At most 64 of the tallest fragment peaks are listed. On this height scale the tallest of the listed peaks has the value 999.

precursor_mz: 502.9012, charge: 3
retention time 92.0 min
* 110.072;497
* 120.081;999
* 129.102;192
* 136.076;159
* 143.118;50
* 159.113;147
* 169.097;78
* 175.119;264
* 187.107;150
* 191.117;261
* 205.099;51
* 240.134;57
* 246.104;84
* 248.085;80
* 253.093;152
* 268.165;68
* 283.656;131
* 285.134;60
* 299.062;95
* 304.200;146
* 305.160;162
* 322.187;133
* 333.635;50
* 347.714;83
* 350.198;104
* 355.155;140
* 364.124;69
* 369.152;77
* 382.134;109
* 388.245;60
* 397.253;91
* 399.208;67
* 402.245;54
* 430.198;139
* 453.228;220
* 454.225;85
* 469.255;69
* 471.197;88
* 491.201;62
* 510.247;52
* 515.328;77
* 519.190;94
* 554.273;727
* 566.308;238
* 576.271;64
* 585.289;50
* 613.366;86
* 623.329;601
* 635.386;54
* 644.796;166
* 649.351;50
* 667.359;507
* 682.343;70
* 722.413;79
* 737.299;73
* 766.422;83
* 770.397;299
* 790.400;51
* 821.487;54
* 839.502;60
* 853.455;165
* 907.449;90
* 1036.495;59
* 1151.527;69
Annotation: 175.119 [y1], 322.187 [y2], 469.255 [y3], 566.308 [y4], 283.656 [y4^2], 623.329 [y5], 770.397 [y6], 907.449 [y7], 1036.495 [y8], 1151.527 [y9], 576.271 [y9^2], 644.796 [y10^2], 430.198 [y10^3], 471.197 [b4], 737.299 [b6], 369.152 [b6^2], 305.160 [y2-NH3], 191.117 [a2], 253.093 [int. HD], 285.134 [int. FH], 364.124 [int. HDE-H2O], 382.134 [int. HDE], 519.190 [int. HDEH], 110.072 [Imm-H], 120.081 [Imm-F]
Call: AFHDEHFGPFFR
Assignment confidence: almost certain, 99%
Error: -1.5 ppm
Matched intensity: 52%
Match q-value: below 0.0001
Observed mass: 1505.682 Da

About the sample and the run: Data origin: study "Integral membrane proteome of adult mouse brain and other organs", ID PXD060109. Sample species: Mus musculus. Digestion: trypsin.